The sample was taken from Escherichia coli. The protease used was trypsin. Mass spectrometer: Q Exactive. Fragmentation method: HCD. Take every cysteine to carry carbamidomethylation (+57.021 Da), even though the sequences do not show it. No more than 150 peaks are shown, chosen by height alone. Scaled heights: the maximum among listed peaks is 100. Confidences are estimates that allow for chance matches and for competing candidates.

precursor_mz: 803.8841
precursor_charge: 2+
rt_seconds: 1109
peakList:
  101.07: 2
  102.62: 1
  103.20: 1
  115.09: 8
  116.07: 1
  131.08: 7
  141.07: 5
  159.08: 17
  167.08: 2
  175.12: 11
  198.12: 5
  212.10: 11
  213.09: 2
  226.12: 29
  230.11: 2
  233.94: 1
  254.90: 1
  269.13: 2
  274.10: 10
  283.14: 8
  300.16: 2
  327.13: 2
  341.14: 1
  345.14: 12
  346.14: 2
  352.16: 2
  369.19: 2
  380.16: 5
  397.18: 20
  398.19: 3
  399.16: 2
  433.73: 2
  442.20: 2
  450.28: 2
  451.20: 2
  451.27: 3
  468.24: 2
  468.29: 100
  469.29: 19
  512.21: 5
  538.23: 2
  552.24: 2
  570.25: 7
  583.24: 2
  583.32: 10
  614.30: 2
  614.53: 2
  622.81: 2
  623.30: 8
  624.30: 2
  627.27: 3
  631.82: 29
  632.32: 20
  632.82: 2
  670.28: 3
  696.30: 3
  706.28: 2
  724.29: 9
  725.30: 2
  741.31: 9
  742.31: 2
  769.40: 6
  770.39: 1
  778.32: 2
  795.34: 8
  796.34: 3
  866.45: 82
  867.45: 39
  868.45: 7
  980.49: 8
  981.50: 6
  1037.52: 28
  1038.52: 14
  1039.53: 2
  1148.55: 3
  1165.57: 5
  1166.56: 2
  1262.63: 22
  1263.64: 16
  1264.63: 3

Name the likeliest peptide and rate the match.
ASADPQGNPWDPK[Crotonyl]R - 99%

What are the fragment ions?
175.12 -> y1+ +R | 468.29 -> y3+ +PK[Crotonyl] | 583.32 -> y4+ +D | 769.40 -> y5+ +W | 866.45 -> y6+ +P | 980.49 -> y7+ +N | 1037.52 -> y8+ +G | 1165.57 -> y9+ +Q | 1262.63 -> y10+ +P | 631.82 -> y10++ | 159.08 -> b2+ +AS | 230.11 -> b3+ +A | 345.14 -> b4+ +D | 442.20 -> b5+ +P | 570.25 -> b6+ +Q | 627.27 -> b7+ +G | 741.31 -> b8+ +N | 450.28 -> y3-H2O+ | 451.27 -> y3-NH3+ | 1148.55 -> y9-NH3+ | 622.81 -> y10-H2O++ | 623.30 -> y10-NH3++ | 141.07 -> b2-H2O+ | 212.10 -> b3-H2O+ | 327.13 -> b4-H2O+ | 552.24 -> b6-H2O+ | 724.29 -> b8-NH3+ | 131.08 -> a2+ | 198.12 -> internal PQ-CO | 213.09 -> internal DP | 226.12 -> internal PQ | 269.13 -> internal GNP | 274.10 -> internal SAD | 283.14 -> internal PQG | 341.14 -> internal DPQ | 397.18 -> internal PQGN | 399.16 -> internal PWD | 101.07 -> Q immonium | 346.14 -> b4+ isotope | 398.19 -> internal PQGN isotope | 469.29 -> y3+ isotope | 632.32 -> y10++ isotope | 632.82 -> y10++ 2nd isotope | 725.30 -> b8-NH3+ isotope | 742.31 -> b8+ isotope | 867.45 -> y6+ isotope | 868.45 -> y6+ 2nd isotope | 981.50 -> y7+ isotope | 1038.52 -> y8+ isotope | 1039.53 -> y8+ 2nd isotope | 1263.64 -> y10+ isotope

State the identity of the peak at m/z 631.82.
The identity of the m/z 631.82 peak is y10++: the last 10 residues (PQGNPWDPKR), charge 2+.

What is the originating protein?
Formate dehydrogenase-O major subunit (fdoG, P32176), residues 783 to 796.

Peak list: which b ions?
b2, b3, b4, b5, b6, b7 and b8.